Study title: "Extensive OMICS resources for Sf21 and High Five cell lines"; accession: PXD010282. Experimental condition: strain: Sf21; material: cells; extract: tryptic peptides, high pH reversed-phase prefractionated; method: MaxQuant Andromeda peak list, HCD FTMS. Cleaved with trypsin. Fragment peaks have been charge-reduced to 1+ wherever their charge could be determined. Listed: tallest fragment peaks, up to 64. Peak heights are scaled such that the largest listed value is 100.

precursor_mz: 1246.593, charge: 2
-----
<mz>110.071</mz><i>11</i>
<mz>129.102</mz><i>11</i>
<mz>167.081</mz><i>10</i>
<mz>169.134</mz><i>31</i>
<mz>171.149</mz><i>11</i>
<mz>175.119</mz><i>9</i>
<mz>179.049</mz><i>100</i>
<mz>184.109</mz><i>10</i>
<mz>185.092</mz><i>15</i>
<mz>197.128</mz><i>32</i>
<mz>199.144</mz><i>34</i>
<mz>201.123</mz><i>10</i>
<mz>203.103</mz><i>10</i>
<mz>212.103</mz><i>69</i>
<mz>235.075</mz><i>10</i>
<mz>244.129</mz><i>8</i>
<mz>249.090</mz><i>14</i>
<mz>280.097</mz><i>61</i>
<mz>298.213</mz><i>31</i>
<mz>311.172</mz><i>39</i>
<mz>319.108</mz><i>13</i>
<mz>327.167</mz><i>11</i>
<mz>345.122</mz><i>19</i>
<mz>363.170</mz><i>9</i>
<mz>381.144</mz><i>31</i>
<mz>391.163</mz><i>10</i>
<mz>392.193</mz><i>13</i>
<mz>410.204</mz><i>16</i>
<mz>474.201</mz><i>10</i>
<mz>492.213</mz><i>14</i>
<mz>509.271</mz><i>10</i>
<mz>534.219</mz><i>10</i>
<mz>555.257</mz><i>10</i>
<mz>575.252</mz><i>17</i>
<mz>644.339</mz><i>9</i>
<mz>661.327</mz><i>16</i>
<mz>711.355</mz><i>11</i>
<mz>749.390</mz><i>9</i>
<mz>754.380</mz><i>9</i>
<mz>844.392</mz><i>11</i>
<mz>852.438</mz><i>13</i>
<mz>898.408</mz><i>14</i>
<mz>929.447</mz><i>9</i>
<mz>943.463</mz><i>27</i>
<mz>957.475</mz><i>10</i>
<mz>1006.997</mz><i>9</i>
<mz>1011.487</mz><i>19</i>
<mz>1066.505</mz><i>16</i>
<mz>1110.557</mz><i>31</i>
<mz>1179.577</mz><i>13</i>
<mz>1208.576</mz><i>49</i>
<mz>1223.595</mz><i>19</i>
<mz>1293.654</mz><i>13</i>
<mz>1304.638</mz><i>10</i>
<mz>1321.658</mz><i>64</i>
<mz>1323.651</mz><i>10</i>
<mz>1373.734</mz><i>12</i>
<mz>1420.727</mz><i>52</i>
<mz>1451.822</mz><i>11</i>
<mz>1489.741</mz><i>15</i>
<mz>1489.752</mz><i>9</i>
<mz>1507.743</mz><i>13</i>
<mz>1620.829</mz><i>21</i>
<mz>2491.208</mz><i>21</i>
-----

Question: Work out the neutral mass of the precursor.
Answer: Computed: 2491.171 Da. Method: (m/z − 1.00728) × 2.

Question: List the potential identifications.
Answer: VPNPTYGDLNHLVSLTM[Oxidation]SGVTTC[Carbamidomethyl] (almost certain, 98%)

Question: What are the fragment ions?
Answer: imm. H at 110.071 | a2 at 169.134 | y1 at 179.049 | int. PN-28 at 184.109 | int. TT-18 at 185.092 | b2 at 197.128 | int. SL at 201.123 | int. TT at 203.103 | int. PN at 212.103 | int. M[Oxidation]S at 235.075 | int. SGV at 244.129 | int. TM[Oxidation] at 249.090 | y2 at 280.097 | b3 at 311.172 | y3 at 381.144 | int. M[Oxidation]SGV at 391.163 | int. PNPT at 410.204 | b5 at 509.271 | int. PTYGD at 534.219 | b12(2+) at 661.327 | b14(2+) at 754.380 | b8 at 844.392 | b16-18(2+) at 852.438 | b9 at 957.475 | b19(2+) at 1006.997 | b11 at 1208.576 | a12 at 1293.654 | b12-17 at 1304.638 | b12 at 1321.658 | b13 at 1420.727 | b14-18 at 1489.741 | b14 at 1507.743 | b15 at 1620.829